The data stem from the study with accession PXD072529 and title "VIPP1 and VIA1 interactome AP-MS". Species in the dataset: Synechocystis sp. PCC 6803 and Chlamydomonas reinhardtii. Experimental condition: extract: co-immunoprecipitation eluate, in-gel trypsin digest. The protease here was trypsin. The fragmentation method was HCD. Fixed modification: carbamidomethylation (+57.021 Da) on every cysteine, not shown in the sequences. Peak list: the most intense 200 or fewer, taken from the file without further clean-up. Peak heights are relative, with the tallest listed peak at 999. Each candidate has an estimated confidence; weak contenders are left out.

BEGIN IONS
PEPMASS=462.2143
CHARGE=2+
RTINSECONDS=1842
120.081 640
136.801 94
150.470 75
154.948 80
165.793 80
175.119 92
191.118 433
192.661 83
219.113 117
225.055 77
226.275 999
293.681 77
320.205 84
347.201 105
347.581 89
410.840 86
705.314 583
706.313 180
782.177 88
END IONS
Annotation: 175.119 y_1 +R, 347.201 y_3 +AT, 705.314 y_7, 219.113 b_2 +AF, 191.118 a_2, 120.081 F immonium, 706.313 y_7 iso1
Candidate sequences:
- AFGDADATR [90%]
Formula: C38H58N12O15
Calculated monoisotopic mass: 922.4145 Da
Precursor mass error: -0.4 ppm
Cleavages seen: 3 of 8
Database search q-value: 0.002
Source protein: Guanylate kinase 1 (CHLRE_09g394102v5, A0A2K3DEF1)
Position in protein: 542-550
Organism: Chlamydomonas reinhardtii
Stretches of unproven order: A1-F2, G3-D6, A7-T8